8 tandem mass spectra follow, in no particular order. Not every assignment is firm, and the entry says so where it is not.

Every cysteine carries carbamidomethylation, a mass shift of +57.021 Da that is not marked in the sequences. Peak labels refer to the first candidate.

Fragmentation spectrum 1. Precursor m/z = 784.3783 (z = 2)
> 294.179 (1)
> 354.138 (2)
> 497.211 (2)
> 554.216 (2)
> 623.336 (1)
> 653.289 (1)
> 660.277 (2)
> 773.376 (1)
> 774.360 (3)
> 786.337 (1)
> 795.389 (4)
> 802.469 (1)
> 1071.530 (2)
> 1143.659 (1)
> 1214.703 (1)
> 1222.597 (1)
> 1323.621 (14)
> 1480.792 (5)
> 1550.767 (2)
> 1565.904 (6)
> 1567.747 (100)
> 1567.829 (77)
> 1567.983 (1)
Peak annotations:
prec 1567.747
y10 1323.621
y6 795.389
b5 660.277
b4 497.211
y8 1071.530
y2 294.179
b6 773.376
y4 623.336
Possible peptides:
1. MLHDYIGDK(hib)DFK | 40%
Neutral mass: 1566.742 Da

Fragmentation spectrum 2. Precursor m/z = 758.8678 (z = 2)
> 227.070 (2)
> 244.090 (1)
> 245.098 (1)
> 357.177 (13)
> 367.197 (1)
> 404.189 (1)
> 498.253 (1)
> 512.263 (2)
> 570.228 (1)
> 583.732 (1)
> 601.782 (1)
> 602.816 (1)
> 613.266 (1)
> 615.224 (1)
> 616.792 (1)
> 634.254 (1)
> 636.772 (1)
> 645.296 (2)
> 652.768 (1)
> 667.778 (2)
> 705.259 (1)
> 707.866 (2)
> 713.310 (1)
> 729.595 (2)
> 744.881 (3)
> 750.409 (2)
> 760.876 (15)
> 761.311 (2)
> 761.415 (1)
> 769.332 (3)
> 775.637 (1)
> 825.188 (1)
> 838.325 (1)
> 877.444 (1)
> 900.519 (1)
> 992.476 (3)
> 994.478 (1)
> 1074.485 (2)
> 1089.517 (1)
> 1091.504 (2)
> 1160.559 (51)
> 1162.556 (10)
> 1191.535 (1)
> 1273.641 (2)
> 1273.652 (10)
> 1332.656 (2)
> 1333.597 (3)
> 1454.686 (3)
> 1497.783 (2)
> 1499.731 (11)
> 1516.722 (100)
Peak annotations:
prec 1516.722
y9 1160.559
b3 357.177
y7 992.476
b7 769.332
y10 1273.641
b2-NH3 227.070
y6 877.444
b2 244.090
Possible peptides:
1. DQLPADECNK(hib)LK | 25%
2. DQLPADECNKLK(hib) | 15%
Same sequence; the site is what is uncertain.
Neutral mass: 1515.721 Da

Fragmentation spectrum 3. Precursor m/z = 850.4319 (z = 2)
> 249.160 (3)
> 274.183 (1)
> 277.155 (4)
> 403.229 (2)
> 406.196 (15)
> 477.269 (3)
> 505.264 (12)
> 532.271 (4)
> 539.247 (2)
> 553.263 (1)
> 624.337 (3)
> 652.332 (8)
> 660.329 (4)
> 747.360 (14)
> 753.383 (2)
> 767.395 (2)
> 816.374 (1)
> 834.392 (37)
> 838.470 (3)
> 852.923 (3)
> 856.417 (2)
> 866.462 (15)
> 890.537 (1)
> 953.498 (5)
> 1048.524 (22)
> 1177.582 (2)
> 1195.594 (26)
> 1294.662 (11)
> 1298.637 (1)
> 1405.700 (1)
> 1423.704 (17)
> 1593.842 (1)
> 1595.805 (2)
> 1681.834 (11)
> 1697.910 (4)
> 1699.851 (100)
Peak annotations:
prec 1699.851
y7 834.392
y9 1195.594
y8 1048.524
y11 1423.704
b3 406.196
b6 866.462
y6 747.360
b4 505.264
y10 1294.662
b5 652.332
b7 953.498
y5 660.329
y4 532.271
b2 277.155
a4 477.269
a5 624.337
a6 838.470
a2 249.160
y9-H2O 1177.582
y3 403.229
y2 274.183
y11-H2O 1405.700
Possible peptides:
1. YIEVFK(hib)SSQEEVR | 90%
Modified residues: hydroxyisobutyrylation on K6
Calculated mass: 1698.8465 Da
Error: +1.6 ppm
Backbone bonds with an ion: 10 of 12
Neutral mass: 1698.849 Da

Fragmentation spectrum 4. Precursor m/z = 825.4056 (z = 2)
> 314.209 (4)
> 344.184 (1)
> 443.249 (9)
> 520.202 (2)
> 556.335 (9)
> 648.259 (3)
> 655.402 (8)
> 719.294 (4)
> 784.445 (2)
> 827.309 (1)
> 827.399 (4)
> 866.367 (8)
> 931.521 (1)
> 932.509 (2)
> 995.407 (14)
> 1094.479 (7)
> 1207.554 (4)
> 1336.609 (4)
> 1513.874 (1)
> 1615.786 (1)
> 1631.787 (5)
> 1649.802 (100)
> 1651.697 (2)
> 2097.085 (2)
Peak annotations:
prec 1649.802
y8 995.407
b4 556.335
b3 443.249
y7 866.367
b5 655.402
y9 1094.479
y6 719.294
y11 1336.609
y10 1207.554
b2 314.209
y5 648.259
b6 784.445
y4 520.202
b7 931.521
Possible peptides:
1. VK(hib)ELVEFAQDDDR | 90%
Modified residues: hydroxyisobutyrylation on K2
Calculated mass: 1648.7944 Da
Error: +1.3 ppm
Backbone bonds with an ion: 8 of 12
Neutral mass: 1648.797 Da

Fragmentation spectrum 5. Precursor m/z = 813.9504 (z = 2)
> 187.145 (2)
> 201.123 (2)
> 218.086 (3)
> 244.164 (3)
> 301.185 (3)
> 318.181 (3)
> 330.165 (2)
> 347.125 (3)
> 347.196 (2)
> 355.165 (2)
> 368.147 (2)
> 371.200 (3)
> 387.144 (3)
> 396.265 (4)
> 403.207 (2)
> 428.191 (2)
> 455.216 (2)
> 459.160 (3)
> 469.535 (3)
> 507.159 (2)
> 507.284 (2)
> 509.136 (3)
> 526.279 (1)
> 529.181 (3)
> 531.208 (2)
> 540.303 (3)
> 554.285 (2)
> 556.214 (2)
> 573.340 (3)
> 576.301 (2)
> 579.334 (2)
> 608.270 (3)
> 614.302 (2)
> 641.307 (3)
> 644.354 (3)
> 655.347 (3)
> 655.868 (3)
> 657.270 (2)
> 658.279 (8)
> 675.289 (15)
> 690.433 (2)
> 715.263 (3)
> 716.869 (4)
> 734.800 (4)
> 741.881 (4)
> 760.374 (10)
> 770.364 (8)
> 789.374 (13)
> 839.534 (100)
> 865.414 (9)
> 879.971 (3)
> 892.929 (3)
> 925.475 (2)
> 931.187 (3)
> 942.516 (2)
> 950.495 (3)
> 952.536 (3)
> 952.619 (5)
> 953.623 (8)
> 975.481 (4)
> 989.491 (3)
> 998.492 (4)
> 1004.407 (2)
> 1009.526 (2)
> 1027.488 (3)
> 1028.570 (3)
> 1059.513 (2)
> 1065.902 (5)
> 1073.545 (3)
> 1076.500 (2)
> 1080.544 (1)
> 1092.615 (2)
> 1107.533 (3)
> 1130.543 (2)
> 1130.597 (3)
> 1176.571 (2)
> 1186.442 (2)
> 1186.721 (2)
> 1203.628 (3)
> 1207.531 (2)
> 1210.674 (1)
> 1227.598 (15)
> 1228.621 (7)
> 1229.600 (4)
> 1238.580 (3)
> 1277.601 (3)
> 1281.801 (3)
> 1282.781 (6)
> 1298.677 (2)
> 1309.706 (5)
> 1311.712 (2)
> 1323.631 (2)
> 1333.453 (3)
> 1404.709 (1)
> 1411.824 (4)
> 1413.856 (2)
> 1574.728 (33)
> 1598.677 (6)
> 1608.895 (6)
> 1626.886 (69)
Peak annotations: no ion series assigned
Possible peptides: no reliable match
Neutral mass: 1625.886 Da

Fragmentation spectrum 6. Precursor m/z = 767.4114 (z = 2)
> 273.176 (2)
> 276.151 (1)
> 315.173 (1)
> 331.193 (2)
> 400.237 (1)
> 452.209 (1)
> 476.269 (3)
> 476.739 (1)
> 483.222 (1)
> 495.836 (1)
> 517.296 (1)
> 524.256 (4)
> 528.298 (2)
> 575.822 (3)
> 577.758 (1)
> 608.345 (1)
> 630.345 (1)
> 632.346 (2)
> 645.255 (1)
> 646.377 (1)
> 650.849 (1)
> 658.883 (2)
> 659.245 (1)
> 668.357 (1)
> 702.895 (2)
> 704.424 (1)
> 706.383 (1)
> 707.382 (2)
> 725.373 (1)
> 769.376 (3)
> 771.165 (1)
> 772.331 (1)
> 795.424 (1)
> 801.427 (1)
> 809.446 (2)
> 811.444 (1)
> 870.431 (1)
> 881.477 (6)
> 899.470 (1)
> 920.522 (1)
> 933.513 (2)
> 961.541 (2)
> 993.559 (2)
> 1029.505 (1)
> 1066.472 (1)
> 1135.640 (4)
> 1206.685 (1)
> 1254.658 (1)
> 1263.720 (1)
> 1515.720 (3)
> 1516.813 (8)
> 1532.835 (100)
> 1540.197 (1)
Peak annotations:
y10 1135.640
y3 476.269
y6 809.446
y8 993.559
y13(2+) 702.895
b8-H2O 707.382
y11 1206.685
b8 725.373
y5 646.377
b9-H2O 870.431
b5-H2O 452.209
Possible peptides:
1. EPTAAAIAYGLDK(hib)K | 30%
2. EPTAAAIAYGLDKK(hib) | 10%
Same sequence; the site is what is uncertain.
Neutral mass: 1532.808 Da

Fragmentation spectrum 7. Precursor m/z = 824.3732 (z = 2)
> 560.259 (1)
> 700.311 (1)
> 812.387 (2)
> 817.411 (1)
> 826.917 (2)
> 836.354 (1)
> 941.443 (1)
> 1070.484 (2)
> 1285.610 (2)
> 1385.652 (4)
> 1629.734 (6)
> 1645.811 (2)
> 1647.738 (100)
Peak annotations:
prec 1647.738
y10 1385.652
y6 812.387
y8 1070.484
y7 941.443
b6 836.354
b4-H2O 560.259
Possible peptides:
1. MMTK(hib)EELEEEHR | 40%
Neutral mass: 1646.732 Da

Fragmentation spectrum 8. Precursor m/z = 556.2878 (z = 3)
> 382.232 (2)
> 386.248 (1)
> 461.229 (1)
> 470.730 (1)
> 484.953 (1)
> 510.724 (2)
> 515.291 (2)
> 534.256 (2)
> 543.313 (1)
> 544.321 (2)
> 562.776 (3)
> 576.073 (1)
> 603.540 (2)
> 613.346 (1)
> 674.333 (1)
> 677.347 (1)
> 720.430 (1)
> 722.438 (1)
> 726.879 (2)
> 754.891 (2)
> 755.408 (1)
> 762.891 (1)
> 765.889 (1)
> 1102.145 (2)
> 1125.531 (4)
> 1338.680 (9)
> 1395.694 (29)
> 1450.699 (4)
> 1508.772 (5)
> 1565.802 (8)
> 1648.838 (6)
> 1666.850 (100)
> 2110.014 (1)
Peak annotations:
prec 1666.850
y11 1395.694
y10 1338.680
y13 1565.802
y12 1508.772
y9(2+) 562.776
y12(2+) 754.891
y8(2+) 534.256
b5 543.313
Possible peptides:
1. TGLGK(hib)GFGDHIHWR | 40%
Neutral mass: 1665.842 Da

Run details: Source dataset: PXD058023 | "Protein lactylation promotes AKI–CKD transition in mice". The sample under study is from Mus musculus. The protease here was trypsin. Measurements were performed with timsTOF Pro as the instrument. Multiply charged fragments may be listed at their singly charged m/z, since the data were charge-deconvoluted.